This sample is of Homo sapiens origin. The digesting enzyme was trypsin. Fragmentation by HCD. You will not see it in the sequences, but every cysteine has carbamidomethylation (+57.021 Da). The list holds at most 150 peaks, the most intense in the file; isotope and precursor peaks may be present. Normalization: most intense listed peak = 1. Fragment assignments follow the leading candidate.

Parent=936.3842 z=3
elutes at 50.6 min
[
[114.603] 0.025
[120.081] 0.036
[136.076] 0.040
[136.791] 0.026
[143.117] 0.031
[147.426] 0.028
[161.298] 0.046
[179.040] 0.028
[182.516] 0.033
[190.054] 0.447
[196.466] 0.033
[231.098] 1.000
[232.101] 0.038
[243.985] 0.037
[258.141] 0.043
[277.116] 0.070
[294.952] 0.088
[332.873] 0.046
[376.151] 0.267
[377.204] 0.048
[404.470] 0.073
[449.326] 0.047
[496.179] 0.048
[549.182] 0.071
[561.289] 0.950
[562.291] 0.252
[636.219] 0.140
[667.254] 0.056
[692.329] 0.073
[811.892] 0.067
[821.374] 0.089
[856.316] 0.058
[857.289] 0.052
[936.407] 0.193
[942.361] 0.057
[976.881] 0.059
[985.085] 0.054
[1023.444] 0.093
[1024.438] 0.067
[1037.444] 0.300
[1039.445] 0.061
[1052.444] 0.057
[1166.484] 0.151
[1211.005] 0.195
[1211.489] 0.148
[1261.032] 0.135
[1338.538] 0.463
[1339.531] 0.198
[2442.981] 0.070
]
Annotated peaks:
m/z 231.10: internal ET
m/z 561.29: y5
m/z 1338.54: y12
m/z 190.05: b1
m/z 1037.44: y9
m/z 562.29: y5 13C
m/z 1339.53: y12 13C
m/z 1166.48: y10
m/z 636.22: b5
m/z 821.37: y7
m/z 692.33: y6
m/z 549.18: b4
m/z 377.20: y3
m/z 136.08: Y immonium
m/z 232.10: internal ET 13C
Top hit: [Acetyl]-M[Oxidation]MNNSGYSDAGLGLGDETDEMPSTEK
Confidence in the match: moderate, 75%
Next best: [Acetyl]-MM[Oxidation]NNSGYSDAGLGLGDETDEMPSTEK - very low, 15%
Source protein: Filamin-C (FLNC, Q14315); Protein positions: 1-26; Taxon: Homo sapiens; Measured neutral mass: 2806.131 Da